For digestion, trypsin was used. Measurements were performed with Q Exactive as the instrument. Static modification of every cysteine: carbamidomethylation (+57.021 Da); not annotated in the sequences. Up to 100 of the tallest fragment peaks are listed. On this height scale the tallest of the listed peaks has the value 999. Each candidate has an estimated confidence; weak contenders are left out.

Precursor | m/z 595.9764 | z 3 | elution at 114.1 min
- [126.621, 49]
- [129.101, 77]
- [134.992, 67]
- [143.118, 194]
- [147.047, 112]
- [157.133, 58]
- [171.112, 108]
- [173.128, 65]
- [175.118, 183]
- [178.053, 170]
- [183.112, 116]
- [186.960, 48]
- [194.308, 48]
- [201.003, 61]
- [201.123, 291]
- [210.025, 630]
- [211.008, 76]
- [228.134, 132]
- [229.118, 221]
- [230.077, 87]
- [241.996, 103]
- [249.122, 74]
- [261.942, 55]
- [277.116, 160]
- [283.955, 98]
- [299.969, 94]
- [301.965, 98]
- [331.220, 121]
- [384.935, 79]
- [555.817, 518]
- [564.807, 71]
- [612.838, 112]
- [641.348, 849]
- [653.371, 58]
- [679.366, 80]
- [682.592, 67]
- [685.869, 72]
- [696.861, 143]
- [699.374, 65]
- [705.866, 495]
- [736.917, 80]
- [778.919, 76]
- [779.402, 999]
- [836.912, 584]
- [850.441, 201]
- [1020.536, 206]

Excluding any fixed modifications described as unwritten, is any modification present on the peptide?
Negative.

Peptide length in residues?
It has 15 residues.

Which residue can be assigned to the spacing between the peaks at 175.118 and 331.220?
Spacing 156.102 -> arginine (R), residue mass 156.101.

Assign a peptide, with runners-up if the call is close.
LDFEGNPLTELPERR (99%)

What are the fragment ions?
m/z 175.118: y1 +R
m/z 331.220: y2 +R
m/z 555.817: y9++
m/z 612.838: y10++ +N
m/z 641.348: y11++ +G
m/z 705.866: y12++ +E
m/z 779.402: y13++ +F
m/z 836.912: y14++ +D
m/z 229.118: b2 +LD
m/z 653.371: y5-NH3
m/z 696.861: y12-H2O++
m/z 201.123: a2
m/z 249.122: internal-FE-CO
m/z 277.116: internal-FE

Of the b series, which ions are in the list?
b2.

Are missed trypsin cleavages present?
1 left uncut: after R14.

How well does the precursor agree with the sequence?
Theoretical m/z = 595.9758, thus error = +0.9 ppm.

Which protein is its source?
Uncharacterized protein (C4B63_40g98, A0A2V2VCL5, Trypanosoma cruzi), residues 155 to 169 (shared; other genes: 3).